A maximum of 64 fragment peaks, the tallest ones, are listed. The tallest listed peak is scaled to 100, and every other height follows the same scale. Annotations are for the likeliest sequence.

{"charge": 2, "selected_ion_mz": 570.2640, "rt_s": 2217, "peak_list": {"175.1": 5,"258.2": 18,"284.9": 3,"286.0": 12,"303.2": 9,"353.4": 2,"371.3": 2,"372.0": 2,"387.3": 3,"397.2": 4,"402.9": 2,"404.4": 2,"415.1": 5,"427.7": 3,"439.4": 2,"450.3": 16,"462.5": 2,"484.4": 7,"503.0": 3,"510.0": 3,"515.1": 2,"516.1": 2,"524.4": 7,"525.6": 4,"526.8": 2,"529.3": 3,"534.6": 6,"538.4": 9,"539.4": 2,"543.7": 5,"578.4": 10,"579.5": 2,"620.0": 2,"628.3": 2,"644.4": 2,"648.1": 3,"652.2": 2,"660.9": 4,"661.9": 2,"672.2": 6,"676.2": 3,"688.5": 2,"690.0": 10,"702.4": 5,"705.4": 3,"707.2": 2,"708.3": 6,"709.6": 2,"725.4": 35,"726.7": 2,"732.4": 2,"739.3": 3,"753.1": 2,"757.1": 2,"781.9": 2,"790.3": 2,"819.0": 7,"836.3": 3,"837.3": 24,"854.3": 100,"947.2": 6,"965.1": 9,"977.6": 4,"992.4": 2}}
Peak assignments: y1 +R at 175.1 | y2 +Q at 303.2 | y3 +F at 450.3 | y4 +Q at 578.4 | y5 +M[Oxidation] at 725.4 | y6 +E at 854.3 | b2 +[Carbamidomethyl]-DL at 286.0 | b3 +E at 415.1 | b5 +M[Oxidation]Q at 690.0 | b6 +F at 837.3 | b7 +Q at 965.1 | y5-NH3 at 708.3 | y6-H2O at 836.3 | b3-H2O at 397.2 | b5-H2O at 672.2 | a2 at 258.2 | a3 at 387.3 | y4 iso1 at 579.5
ID: [Carbamidomethyl]-DLEM[Oxidation]QFQR, moderate / D[Carbamidomethyl]LEM[Oxidation]QFQR, very low
The site of the modification is ambiguous.
Source protein: Carnitine O-palmitoyltransferase 1, muscle isoform (Cpt1b, Q924X2); Measured neutral mass: 1138.513 Da

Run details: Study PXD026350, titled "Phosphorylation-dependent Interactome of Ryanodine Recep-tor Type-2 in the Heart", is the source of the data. Taxon: Mus musculus. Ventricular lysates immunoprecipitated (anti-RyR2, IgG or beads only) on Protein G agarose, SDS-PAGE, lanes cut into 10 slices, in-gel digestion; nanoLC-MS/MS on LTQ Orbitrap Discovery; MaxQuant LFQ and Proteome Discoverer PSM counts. Experimental condition: material: heart ventricle lysate. Protein cleavage by trypsin. Fragmentation by CID; spectra measured on LTQ Orbitrap Discovery. Expect fragment mass errors of up to 0.5 m/z.